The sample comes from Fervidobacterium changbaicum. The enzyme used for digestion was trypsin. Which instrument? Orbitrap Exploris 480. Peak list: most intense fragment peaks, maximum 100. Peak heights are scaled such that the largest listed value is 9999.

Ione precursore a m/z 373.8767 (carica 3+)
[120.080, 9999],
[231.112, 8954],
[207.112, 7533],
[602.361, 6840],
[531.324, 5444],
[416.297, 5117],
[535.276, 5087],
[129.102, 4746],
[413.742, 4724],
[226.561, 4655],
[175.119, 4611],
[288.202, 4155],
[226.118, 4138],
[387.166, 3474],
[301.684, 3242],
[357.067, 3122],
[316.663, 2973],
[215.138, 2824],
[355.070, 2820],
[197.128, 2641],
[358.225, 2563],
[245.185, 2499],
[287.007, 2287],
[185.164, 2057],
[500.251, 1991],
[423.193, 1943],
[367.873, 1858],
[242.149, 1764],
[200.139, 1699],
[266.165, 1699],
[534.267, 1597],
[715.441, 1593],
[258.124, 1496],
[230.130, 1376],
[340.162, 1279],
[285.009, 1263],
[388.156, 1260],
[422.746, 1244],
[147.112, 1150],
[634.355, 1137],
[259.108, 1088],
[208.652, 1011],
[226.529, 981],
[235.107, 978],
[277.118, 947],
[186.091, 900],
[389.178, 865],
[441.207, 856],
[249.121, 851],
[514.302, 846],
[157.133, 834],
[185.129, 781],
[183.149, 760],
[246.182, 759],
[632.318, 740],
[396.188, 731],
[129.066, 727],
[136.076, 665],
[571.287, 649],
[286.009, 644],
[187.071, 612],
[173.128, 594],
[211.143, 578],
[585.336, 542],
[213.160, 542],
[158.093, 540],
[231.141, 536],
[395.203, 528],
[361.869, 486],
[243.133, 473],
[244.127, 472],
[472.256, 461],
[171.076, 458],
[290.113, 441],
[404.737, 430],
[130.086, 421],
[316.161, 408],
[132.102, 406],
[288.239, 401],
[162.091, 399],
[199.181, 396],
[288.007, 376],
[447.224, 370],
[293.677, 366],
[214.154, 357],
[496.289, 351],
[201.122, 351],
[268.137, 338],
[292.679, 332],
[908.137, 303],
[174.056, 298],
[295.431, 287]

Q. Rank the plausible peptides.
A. QFELADKIR
Reliability: 99%
Could also be: none in contention

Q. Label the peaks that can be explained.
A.
ion	m/z
imm(F)	120.080
y(5)	602.361
y(4)	531.324
y(3)	416.297
y(7)-H2O++	413.742
y(1)	175.119
y(2)	288.202
b(3)-H2O	387.166
y(5)++	301.684
EL-CO internal	215.138
y(6)++	358.225
b(4)-H2O	500.251
prec-H2O+++	367.873
y(3)-NH3++	200.139
y(4)++	266.165
y(6)	715.441
b(2)-H2O	258.124
y(7)++	422.746
b(2)-NH3	259.108
y(3)++	208.652
FE internal	277.118
FE-CO internal	249.121
y(4)-NH3	514.302
LA-CO internal	157.133
LA internal	185.129
b(5)-H2O	571.287
AD internal	187.071
y(5)-NH3	585.336
y(1)-NH3	158.093
EL internal	243.133
DK internal	244.127
y(5)-H2O++	292.679